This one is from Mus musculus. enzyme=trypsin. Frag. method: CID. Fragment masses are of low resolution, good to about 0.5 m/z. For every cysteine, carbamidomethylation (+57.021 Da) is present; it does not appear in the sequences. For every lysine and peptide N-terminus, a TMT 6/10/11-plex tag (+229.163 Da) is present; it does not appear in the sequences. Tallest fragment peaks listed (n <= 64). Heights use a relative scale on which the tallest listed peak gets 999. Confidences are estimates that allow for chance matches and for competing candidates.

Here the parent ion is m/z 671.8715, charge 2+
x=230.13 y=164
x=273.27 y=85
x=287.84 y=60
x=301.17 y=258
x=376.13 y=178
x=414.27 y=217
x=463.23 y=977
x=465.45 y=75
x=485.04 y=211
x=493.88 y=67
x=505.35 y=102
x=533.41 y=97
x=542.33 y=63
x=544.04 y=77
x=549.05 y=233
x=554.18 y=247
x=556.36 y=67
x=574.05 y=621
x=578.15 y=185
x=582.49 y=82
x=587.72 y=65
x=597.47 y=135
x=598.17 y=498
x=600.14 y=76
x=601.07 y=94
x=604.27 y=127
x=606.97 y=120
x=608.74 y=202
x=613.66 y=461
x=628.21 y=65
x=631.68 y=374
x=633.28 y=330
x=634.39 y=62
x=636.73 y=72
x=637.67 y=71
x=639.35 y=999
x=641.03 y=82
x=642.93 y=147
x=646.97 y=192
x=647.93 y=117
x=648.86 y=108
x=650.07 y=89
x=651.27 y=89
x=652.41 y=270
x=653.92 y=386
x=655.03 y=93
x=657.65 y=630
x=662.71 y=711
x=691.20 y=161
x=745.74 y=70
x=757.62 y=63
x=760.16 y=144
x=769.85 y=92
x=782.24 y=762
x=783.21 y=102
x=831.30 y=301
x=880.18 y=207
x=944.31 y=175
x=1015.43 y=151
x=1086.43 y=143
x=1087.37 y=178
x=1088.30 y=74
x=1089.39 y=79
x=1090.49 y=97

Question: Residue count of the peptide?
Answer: Its length is 8 residues.

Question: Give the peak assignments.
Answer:
376.13  y_1
463.23  y_2
578.15  y_3
691.20  y_4
465.45  y_6 2+
301.17  b_1
414.27  b_2
485.04  b_3
652.41  b_4
880.18  b_6
760.16  y_5-H3PO4
831.30  y_6-H3PO4
944.31  y_7-H3PO4
554.18  b_4-H3PO4
782.24  b_6-H3PO4
273.27  a_1
662.71  prec-H2O 2+
783.21  b_6-H3PO4 isotope

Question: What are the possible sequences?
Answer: ALAS(+79.97)IDSK [99%]